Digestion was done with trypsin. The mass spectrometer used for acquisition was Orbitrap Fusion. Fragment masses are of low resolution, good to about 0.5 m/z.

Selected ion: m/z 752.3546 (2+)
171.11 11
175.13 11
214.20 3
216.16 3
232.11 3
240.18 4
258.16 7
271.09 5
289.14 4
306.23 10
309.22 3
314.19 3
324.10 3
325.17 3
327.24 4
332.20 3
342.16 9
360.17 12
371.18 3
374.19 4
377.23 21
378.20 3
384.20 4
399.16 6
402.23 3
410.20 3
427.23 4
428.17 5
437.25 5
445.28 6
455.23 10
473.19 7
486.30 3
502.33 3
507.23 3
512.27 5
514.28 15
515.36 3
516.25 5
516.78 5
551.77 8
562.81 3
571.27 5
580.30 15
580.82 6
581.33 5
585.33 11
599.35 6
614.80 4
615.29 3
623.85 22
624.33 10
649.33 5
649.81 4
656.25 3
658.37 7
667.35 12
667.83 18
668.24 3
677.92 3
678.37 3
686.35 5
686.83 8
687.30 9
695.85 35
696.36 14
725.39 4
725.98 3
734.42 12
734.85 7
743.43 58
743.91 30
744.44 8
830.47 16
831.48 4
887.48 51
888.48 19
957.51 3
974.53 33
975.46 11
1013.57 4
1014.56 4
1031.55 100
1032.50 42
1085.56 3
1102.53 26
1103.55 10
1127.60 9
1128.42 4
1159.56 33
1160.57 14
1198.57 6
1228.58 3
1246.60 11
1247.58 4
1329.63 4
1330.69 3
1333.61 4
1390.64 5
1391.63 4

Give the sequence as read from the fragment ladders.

Precursor: m/z 752.3546; charge: 2+; neutral mass: 1502.695 Da.

y series from the C-terminal end, starting value H2O + H+ (19.018):
y1 175.13: +156.11 = R
y2 306.23: +131.10 = M
y3 377.23: +71.00 = A
y4 514.28: +137.05 = H
y5 585.33: +71.05 = A
y6 686.35: +101.02 = T
y8 830.47: +144.12 = maybe G + S; order not shown
y9 887.48: +57.01 = G
y10 974.53: +87.05 = S
y11 1031.55: +57.02 = G
y12 1102.53: +70.98 = A
y13 1159.56: +57.03 = G
y14 1246.60: +87.04 = S
y15 1333.61: +87.01 = S
y16 1390.64: +57.03 = G
MH+ - last y ion: 113.06 = L/I

Start at 1.007 (a proton) and follow the b series from the N-terminus:
b2 171.11: +170.10 = maybe A + V, or G + L/I; order not shown
b3 258.16: +87.05 = S
b5 402.23: +144.07 = maybe G + S; order not shown
b6 473.19: +70.96 = A
b ion 1127.60: +654.41 = an unresolved gap
b ion 1198.57: +70.97 = A
b ion 1329.63: +131.06 = M
MH+ less water exceeds the last b ion by 156.06, corresponding to R

Putting the steps together: LGSSGAGSG(144.12 Da)TAHAMR. This is not a full sequence. Read L as L or I.

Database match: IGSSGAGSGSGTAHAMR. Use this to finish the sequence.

144.12 = SG (calculated 144.053)
Calculated mass 1502.690 Da; observed 1502.695 Da.

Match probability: 99%
Annotated peaks:
175.13 → y1
306.23 → y2
377.23 → y3
514.28 → y4
585.33 → y5
686.35 → y6
830.47 → y8
887.48 → y9
974.53 → y10
1031.55 → y11
516.25 → y11++
1102.53 → y12
551.77 → y12++
1159.56 → y13
580.30 → y13++
1246.60 → y14
623.85 → y14++
1333.61 → y15
667.35 → y15++
1390.64 → y16
695.85 → y16++
171.11 → b2
258.16 → b3
402.23 → b5
473.19 → b6
1127.60 → b14
1198.57 → b15
1329.63 → b16
289.14 → y2-NH3
360.17 → y3-NH3
725.39 → y7-H2O
957.51 → y10-NH3
1013.57 → y11-H2O
1014.56 → y11-NH3
1085.56 → y12-NH3
1228.58 → y14-H2O
240.18 → b3-H2O
327.24 → b4-H2O
384.20 → b5-H2O
455.23 → b6-H2O
512.27 → b7-H2O
599.35 → b8-H2O
374.19 → a5
445.28 → a6
502.33 → a7
378.20 → y3 13C
515.36 → y4 13C
831.48 → y8 13C
888.48 → y9 13C
975.46 → y10 13C
1032.50 → y11 13C
1103.55 → y12 13C
1128.42 → b14 13C
1160.57 → y13 13C
1247.58 → y14 13C
1330.69 → b16 13C
1391.63 → y16 13C